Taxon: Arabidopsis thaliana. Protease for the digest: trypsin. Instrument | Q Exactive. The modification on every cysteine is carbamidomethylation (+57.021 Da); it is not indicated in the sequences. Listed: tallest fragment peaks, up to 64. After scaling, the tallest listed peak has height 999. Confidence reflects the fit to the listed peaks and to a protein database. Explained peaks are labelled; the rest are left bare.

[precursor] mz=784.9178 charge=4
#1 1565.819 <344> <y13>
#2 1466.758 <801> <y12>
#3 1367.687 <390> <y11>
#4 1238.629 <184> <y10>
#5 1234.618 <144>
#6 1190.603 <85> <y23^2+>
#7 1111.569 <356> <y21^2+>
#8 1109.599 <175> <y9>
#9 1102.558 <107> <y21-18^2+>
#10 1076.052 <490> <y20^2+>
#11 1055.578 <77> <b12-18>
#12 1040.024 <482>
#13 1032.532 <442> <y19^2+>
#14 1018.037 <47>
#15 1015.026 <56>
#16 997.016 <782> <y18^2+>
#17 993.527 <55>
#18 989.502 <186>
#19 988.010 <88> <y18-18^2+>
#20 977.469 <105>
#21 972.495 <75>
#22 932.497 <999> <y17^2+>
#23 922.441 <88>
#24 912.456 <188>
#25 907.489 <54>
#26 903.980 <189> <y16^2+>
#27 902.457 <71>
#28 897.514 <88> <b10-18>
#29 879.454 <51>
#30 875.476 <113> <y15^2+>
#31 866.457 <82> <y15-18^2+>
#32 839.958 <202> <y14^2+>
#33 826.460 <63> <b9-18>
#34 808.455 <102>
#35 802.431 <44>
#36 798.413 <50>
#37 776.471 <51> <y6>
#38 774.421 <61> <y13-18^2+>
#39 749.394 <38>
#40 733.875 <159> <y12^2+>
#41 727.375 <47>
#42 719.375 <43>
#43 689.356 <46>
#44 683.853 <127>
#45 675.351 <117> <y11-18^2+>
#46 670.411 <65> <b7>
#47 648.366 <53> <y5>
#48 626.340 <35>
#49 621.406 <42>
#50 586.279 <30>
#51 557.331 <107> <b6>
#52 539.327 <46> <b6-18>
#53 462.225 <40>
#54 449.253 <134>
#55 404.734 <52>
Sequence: LAISTALSSAASAEGGAIVVEEFGEKFEKPK
P(correct): 0.99
Molecular formula: C140H226N34O47
Backbone bonds with an ion: 18 of 30
Neutral mass: 3135.642 Da